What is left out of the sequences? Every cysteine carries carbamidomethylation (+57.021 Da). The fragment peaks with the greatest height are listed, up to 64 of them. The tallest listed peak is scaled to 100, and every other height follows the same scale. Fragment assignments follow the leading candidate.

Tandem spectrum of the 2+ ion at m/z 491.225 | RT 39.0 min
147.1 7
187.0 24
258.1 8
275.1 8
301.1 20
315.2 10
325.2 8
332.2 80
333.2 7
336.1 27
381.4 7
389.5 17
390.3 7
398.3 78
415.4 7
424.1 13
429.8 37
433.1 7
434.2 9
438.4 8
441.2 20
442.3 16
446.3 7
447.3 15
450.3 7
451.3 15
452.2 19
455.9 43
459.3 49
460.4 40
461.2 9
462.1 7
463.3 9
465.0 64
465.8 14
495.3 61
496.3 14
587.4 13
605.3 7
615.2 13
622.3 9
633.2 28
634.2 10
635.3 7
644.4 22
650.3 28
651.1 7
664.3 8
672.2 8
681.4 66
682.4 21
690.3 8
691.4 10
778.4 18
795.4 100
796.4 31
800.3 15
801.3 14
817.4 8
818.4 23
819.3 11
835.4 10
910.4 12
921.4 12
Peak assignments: 147.1 is y1, 187.0 is b2, 258.1 is y2-NH3, 275.1 is y2, 301.1 is b3, 315.2 is y3-NH3, 332.2 is y3, 398.3 is y6(2+), 455.9 is y7(2+), 495.3 is y4, 496.3 is y4 isotope, 622.3 is a5, 633.2 is b5-NH3, 634.2 is b5-NH3 isotope, 650.3 is b5, 651.1 is b5 isotope, 664.3 is y5-NH3, 681.4 is y5, 682.4 is y5 isotope, 690.3 is b6-NH3, 778.4 is y6-NH3, 795.4 is y6, 796.4 is y6 isotope, 817.4 is b7-H2O, 818.4 is b7-NH3, 819.3 is b7-NH3 isotope, 835.4 is b7, 910.4 is y7
Peptide: ADNWYGQK 99%
Calculated mass: 980.4352 Da
Share of listed intensity explained: 57%
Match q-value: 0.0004
Precursor neutral mass: 980.435 Da
Peptide ends: one end was not made by the enzyme

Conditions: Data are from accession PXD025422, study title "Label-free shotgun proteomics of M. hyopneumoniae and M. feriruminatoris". The study's record names Mesomycoplasma hyopneumoniae 232 and Mycoplasma feriruminatoris. Recorded for this sample: strain: 232; material: cells; medium: Hayflick medium without glucose with 0.5% sodium pyruvate; time: 48 h growth. Proteolytic enzyme: trypsin. MS2 spectra: CID, acquired on LTQ Orbitrap Velos. Expect fragment mass errors of up to 0.5 m/z.